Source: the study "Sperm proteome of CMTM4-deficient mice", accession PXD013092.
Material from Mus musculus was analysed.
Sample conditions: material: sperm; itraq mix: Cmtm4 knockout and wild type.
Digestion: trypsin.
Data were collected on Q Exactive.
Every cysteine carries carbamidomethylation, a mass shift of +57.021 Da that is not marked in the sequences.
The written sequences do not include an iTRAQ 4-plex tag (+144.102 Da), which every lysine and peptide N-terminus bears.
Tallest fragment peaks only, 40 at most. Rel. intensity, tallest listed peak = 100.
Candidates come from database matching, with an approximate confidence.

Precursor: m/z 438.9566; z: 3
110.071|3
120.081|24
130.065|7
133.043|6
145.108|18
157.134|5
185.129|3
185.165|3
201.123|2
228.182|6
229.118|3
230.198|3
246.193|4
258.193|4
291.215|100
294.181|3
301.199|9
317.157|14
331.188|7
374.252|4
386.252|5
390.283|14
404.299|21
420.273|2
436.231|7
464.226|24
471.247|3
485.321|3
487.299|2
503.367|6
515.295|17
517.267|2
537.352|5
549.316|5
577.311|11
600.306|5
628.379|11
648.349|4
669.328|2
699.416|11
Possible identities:
1. LQELALVLK (confidence 0.99)
Mods: only the fixed ones
Molecular formula: C56[13C]6H111N13[15N]2O15
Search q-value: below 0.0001
Protein match: Transmembrane protein 120A (Tmem120a, Q8C1E7)
Species: Mus musculus
Fragment matches: 145.108 (cleaved tag) | 157.134 (LA-CO internal) | 185.129 (LA internal) | 230.198 (a1) | 258.193 (b1) | 291.215 (y1) | 386.252 (b2) | 404.299 (y2) | 487.299 (a3) | 503.367 (y3) | 515.295 (b3) | 628.379 (b4) | 699.416 (b5)